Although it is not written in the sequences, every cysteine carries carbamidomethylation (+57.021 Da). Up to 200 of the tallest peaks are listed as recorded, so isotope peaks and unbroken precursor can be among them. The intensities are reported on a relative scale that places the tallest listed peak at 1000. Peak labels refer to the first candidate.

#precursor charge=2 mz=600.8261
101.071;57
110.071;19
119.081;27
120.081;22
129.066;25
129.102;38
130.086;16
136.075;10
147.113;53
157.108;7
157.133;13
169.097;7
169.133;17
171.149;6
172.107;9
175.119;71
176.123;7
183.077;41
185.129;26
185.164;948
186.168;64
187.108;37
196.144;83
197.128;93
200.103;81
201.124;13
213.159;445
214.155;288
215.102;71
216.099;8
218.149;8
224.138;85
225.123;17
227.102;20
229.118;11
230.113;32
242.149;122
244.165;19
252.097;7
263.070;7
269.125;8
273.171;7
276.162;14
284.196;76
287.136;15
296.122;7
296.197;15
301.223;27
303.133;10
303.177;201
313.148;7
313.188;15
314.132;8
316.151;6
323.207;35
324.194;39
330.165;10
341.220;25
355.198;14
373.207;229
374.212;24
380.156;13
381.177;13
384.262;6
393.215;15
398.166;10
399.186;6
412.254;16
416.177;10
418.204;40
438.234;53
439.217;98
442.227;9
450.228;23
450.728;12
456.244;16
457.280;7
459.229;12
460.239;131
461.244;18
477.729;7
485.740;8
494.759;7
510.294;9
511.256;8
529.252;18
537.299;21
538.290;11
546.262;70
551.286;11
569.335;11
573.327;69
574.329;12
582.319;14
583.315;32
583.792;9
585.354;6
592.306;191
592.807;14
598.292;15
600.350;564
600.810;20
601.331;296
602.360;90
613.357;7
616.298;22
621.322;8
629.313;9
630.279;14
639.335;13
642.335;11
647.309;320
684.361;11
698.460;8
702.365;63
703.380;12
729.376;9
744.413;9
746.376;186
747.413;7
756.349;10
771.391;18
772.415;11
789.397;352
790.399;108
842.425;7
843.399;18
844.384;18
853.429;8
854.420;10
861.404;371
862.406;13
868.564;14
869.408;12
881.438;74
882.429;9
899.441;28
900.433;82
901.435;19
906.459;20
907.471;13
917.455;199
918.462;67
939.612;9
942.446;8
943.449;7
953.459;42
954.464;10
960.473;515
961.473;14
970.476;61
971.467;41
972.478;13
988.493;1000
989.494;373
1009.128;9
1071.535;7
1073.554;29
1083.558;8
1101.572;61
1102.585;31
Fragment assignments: y1 +K 147.113; y3 +PE 373.207; y4 +S 460.239; y5 +L 573.327; y6 +E 702.365; y7 +S 789.397; y8 +Q 917.455; y8^2 459.229; y9 +A 988.493; y10 +I 1101.572; y10^2 551.286; b2 +VI 213.159; b3 +A 284.196; b4 +Q 412.254; y1-H2O 129.102; y1-NH3 130.086; y3-H2O 355.198; y4-H2O 442.227; y6-H2O 684.361; y7-H2O 771.391; y8-H2O 899.441; y8-NH3 900.433; y8-H2O^2 450.228; y9-H2O 970.476; y9-NH3 971.467; y9-H2O^2 485.740; y10-H2O 1083.558; a2 185.164; a4 384.262; precursor-NH3^2 592.306; int. IA-CO 157.133; int. AQ-CO 172.107; int. IA 185.129; int. AQ 200.103; int. LS 201.124; int. QS 216.099; int. PE 227.102; int. AQS-H2O 269.125; int. AQS 287.136; int. SPE-H2O 296.122; int. IAQ 313.188; int. SPE 314.132; int. SEL 330.165; int. AQSE 416.177; immonium Q 101.071; a2+i 186.168; y3+i 374.212; y8-H2O^2+i 450.728; y4+i 461.244; y5+i 574.329; precursor-NH3^2+i 592.807; y7+i 790.399; y8-NH3+i 901.435; y8+i 918.462; y9-NH3+i 972.478; y9+i 989.494; y10+i 1102.585
Suggested sequence: VIAQSELSPEK - 99%
Calculated monoisotopic mass: 1199.6398 Da; Precursor mass error: -1.8 ppm; Bond coverage: 9 of 10; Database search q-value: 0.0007; Precursor neutral mass: 1199.638 Da; Stretches of unproven order: P9-E10
Looks chimeric with: QIVDVTQDQR, charge 2, m/z 601.31; its peaks: y1 175.119; b2 242.149; y2 303.177; b3 341.220; y3 418.204; b4 456.244; y4 546.262; y5 647.309; y6 746.376; y7 861.404; y8 960.473; y9 1073.554

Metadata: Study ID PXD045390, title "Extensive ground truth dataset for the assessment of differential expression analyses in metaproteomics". The proteins had been digested by trypsin. The mass spectrometer used was Orbitrap Exploris 480, with HCD as the fragmentation method.